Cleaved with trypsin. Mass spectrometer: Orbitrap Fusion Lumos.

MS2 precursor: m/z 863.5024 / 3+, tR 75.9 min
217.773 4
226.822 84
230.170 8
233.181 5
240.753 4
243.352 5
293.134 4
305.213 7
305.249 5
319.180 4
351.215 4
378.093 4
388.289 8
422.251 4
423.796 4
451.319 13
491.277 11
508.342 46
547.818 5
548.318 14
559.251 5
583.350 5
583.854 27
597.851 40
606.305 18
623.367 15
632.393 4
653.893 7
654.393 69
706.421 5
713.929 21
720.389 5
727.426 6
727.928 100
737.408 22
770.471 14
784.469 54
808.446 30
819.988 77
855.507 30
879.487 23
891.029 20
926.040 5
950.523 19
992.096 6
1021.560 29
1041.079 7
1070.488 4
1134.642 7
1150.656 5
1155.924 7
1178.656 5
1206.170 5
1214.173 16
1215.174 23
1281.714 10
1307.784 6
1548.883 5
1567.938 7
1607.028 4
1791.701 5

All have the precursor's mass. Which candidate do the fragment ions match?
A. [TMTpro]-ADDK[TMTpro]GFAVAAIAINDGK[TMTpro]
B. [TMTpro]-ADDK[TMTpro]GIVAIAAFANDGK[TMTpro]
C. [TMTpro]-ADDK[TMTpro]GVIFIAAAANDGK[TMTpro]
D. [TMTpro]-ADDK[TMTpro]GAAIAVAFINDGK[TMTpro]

Best fit: C

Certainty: 0.99
Peak assignments: [(451.319, "y1"), (508.342, "y2"), (623.367, "y3"), (737.408, "y4"), (808.446, "y5"), (879.487, "y6"), (950.523, "y7"), (1021.560, "y8"), (1134.642, "y9"), (1281.714, "y10"), (992.096, "y14^2"), (491.277, "b2"), (606.305, "b3"), (548.318, "b5^2"), (597.851, "b6^2"), (1307.784, "b7"), (654.393, "b7^2"), (727.928, "b8^2"), (1567.938, "b9"), (784.469, "b9^2"), (819.988, "b10^2"), (855.507, "b11^2"), (891.029, "b12^2"), (1041.079, "b15^2"), (720.389, "y4-NH3"), (305.213, "tag ion")]